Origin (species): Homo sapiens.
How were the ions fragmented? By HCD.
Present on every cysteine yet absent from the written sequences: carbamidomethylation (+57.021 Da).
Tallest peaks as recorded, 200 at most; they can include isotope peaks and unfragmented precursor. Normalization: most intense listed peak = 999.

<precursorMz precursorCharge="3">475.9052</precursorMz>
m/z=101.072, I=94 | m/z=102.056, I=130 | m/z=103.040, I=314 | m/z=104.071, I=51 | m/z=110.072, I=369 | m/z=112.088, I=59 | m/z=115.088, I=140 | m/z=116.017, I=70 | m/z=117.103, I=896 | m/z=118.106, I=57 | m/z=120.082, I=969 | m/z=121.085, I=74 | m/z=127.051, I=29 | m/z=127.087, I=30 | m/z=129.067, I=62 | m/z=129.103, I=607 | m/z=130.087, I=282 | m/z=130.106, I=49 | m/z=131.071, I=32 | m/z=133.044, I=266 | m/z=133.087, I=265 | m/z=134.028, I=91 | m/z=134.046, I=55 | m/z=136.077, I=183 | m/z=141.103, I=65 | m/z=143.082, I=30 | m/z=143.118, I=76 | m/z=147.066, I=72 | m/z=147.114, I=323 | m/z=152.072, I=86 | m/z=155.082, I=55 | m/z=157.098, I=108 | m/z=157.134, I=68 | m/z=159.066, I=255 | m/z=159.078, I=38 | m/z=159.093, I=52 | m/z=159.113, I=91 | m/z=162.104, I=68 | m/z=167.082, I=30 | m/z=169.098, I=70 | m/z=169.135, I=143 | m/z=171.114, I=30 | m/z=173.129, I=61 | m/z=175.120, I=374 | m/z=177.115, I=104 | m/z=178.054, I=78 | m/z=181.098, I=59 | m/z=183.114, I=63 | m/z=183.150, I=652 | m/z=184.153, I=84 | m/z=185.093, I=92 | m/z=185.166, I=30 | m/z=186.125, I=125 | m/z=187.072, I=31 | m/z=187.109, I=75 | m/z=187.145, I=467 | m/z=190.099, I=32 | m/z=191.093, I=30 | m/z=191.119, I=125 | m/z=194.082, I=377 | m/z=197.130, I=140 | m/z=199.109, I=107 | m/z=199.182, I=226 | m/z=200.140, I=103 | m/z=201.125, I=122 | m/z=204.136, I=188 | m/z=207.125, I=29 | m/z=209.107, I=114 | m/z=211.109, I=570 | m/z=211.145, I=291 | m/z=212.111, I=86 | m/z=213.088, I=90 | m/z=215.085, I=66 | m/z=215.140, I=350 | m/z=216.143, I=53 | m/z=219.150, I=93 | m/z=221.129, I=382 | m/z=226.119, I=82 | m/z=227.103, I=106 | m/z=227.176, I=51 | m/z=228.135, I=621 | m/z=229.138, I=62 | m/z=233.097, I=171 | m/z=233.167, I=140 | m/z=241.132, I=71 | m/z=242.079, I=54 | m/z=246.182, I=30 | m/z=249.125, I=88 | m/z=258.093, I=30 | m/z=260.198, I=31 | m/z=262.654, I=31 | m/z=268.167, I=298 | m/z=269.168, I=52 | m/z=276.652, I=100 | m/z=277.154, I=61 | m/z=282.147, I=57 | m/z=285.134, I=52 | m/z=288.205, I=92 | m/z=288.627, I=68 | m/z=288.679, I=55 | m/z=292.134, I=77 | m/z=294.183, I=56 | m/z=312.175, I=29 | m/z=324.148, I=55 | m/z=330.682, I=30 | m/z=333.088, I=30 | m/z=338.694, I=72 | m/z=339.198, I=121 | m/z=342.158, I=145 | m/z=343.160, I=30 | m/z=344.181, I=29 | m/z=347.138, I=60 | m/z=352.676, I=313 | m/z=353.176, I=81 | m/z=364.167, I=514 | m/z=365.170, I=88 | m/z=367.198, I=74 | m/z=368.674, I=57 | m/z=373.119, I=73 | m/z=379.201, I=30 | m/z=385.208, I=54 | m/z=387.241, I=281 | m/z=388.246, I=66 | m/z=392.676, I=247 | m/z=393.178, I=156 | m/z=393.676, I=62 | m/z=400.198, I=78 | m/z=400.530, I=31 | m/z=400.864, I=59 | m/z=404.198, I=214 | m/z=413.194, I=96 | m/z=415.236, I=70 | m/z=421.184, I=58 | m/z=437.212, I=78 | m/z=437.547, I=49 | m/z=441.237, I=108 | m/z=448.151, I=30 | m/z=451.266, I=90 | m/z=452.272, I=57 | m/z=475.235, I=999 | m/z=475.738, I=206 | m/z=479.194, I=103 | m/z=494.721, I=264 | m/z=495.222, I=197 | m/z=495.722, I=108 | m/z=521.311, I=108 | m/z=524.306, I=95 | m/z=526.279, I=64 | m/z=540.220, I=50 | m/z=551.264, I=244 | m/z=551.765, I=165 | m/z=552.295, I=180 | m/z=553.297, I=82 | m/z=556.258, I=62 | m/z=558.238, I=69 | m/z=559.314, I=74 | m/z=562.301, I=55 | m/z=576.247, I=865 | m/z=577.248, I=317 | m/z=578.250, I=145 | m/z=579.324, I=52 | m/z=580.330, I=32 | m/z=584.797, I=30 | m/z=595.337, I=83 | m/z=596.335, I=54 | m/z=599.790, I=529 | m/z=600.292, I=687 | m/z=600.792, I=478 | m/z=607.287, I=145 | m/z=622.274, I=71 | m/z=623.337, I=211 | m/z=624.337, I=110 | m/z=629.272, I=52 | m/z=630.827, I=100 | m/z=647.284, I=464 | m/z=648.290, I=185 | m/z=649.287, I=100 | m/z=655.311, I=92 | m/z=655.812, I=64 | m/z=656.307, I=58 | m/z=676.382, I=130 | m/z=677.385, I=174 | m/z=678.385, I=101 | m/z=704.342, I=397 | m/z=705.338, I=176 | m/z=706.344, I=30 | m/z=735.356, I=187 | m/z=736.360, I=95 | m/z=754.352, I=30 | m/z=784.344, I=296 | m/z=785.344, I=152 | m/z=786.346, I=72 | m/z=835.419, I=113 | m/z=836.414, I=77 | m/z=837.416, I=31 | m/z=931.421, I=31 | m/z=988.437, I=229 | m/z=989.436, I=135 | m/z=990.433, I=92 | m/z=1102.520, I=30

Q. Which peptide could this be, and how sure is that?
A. VQPLGFHAPDCGK (confidence 0.99)

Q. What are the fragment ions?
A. immonium F (120.082); y5 (576.247); y11^2 M+1 (600.292); b2 (228.135); y1-18 (129.103); b2-17 (211.109); y11^2 (599.790); y3 (364.167); y11^2 M+2 (600.792); y6 (647.284); immonium H (110.072); y1 (147.114); y5 M+1 (577.248); int. PLG (268.167); y7 (784.344); y1-17 (130.087); immonium C(cam) (133.044); y9^2 (494.721); y7^2 (392.676); y10^2 (551.264); y9 (988.437); int. PLGFHA (623.337); y9^2 M+1 (495.222); y2 (204.136); y6 M+1 (648.290); int. PLGFH (552.295); y10^2 M+1 (551.765); y7^2 M+1 (393.178); y7 M+1 (785.344); y5 M+2 (578.250); int. GFH (342.158); y9 M+1 (989.436); y2-18 (186.125); int. PLGFHA M+1 (624.337); y9^2 M+2 (495.722); y4 (479.194); a2 (200.140); y6 M+2 (649.287); int. GFHA (413.194); immonium Q (101.072); y9 M+2 (990.433); y12-17^2 (655.311); y3 M+1 (365.170); b2-17 M+1 (212.111); int. PLGFH M+1 (553.297); y11^3 (400.198); y2-17 (187.109); immonium F M+1 (121.085); int. PDC (373.119); y7 M+2 (786.346); int. PLGF (415.236); y5-18 (558.238); y5^2 (288.627); y12-17^2 M+1 (655.812); b2 M+1 (229.138); y7^2 M+2 (393.676); y3-17 (347.138); int. HAPD (421.184); y6^2 (324.148); immonium C(cam) M+1 (134.046); y6-18 (629.272); int. PLG M+1 (269.168); y1-18 M+1 (130.106); y11^3 M+1 (400.530); y8 (931.421); int. GFH M+1 (343.160); int. DCG (333.088)